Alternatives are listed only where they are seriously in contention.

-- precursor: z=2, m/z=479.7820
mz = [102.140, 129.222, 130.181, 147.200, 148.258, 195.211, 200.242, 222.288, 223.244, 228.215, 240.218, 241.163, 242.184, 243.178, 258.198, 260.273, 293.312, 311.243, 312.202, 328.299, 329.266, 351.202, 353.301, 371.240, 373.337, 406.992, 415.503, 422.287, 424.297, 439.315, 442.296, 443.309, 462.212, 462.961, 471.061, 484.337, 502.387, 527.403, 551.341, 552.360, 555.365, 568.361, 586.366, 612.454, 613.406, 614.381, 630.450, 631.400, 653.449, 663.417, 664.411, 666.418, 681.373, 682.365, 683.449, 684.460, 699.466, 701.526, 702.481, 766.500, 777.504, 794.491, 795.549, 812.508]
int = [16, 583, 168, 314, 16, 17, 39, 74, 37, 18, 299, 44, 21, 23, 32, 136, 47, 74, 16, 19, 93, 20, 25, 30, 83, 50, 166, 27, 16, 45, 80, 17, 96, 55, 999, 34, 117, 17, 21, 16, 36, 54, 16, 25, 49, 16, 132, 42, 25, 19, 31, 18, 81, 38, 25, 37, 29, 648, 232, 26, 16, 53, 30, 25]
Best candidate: EKAQELLK - 60%; alternatively another sequence or form - 40%
Measured neutral mass: 957.549 Da
Marked peaks: 242.184 (y2-18)

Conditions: Recorded for this sample: run type: standard. The method of fragmentation was HCD. Sample: chemically synthesised peptides.